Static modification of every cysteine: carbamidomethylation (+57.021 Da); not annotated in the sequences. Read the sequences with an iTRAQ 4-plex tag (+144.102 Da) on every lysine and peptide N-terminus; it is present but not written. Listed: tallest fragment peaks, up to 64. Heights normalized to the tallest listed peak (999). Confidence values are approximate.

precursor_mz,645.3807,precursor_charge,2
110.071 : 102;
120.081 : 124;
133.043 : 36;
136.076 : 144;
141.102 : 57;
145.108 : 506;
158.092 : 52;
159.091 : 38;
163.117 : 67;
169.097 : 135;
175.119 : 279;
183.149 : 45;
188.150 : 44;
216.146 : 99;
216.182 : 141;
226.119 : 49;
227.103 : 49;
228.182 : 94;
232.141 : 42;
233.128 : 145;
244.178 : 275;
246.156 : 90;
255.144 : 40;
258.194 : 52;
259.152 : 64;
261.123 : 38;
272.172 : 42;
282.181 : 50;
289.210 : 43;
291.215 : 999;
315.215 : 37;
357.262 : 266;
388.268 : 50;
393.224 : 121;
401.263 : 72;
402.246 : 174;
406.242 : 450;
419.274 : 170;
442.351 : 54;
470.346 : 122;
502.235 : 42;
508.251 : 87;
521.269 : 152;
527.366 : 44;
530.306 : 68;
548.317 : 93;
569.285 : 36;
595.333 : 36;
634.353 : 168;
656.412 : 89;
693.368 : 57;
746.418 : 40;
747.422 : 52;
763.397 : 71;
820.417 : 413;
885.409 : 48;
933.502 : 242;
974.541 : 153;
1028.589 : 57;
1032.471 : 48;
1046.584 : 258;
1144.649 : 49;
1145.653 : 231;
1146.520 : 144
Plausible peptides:
1. VLLGELDDK (very high, 99%)
PTMs: only the fixed ones
Elemental formula: C52[13C]6H100N12[15N]2O18
Monoisotopic mass: 1288.7482 Da
Error: -1.1 ppm
Intensity explained: 52%
Species: Mus musculus
Fragment annotation: tag ion (145.11) | a1 (216.18) | b1 (244.18) | y1 (291.22) | b2 (357.26) | y2 (406.24) | a3 (442.35) | b3 (470.35) | y3 (521.27) | b4 (527.37) | y4 (634.35) | b5 (656.41) | y5 (763.40) | y6 (820.42) | y7 (933.50) | y8 (1046.58)

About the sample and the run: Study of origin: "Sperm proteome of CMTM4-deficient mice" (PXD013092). Species: Mus musculus. Sample details: material: sperm; itraq mix: Cmtm4 knockout and wild type. Proteins were proteolysed with trypsin. Recorded on Q Exactive.